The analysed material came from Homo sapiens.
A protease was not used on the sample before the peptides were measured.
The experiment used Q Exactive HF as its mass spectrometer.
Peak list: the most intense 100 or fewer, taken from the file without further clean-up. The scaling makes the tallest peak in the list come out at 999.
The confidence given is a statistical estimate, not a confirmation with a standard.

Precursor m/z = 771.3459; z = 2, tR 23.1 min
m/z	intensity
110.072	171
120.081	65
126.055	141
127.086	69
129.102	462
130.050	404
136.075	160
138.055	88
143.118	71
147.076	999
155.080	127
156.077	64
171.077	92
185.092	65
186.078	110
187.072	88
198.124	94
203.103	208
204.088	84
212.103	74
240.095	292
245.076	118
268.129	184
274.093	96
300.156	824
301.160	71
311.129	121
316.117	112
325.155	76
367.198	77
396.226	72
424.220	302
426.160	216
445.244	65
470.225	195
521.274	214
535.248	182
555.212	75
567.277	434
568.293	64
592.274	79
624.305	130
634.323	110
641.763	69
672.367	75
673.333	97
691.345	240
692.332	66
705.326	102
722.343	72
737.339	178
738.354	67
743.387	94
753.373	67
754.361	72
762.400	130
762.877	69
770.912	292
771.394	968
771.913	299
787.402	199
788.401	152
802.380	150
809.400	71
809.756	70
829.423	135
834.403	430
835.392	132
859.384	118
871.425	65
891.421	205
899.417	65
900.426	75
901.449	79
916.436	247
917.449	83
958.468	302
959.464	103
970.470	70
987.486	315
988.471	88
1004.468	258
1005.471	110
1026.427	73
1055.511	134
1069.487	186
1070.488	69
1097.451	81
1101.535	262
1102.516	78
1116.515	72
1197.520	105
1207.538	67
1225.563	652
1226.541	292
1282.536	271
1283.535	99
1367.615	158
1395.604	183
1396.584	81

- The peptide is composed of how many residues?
  Its length is 14 residues.

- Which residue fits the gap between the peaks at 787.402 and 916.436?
  The distance between the peaks is 129.034, which fits the residue mass of glutamate (E), 129.043.

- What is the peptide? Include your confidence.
  #1 [Gln->pyro-Glu]-QQADEAEDRAQGLQ, 0.99

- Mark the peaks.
  y1 at 147.076; y3-NH3 at 300.156; y1-NH3 at 130.050; y9 at 987.486; b2 at 240.095; b12 at 1282.536; y8 at 916.436; b4 at 426.160; y7 at 787.402; b13 at 1395.604; a13 at 1367.615; y7 isotope at 788.401; b3 at 311.129; b12 isotope at 1283.535; b10 at 1097.451; y6 at 672.367; b5 at 555.212; a2 at 212.103; b9 at 1026.427; y10 at 1116.515; y3-NH3 isotope at 301.160; y9-NH3 at 970.470; b12++ at 641.763; y8-NH3 at 899.417; y4 at 445.244

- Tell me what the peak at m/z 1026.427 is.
  At m/z 1026.427 the ion is b9, which denotes the first 9 residues (QQADEAEDR), charge 1+.

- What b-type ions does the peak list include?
  b2, b3, b4, b5, b9, b10, b12 and b13.

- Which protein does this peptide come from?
  Tropomyosin alpha-4 chain (TPM4, P67936), residues 19 to 32.

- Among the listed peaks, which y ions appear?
  y1, y4, y6, y7, y8, y9 and y10.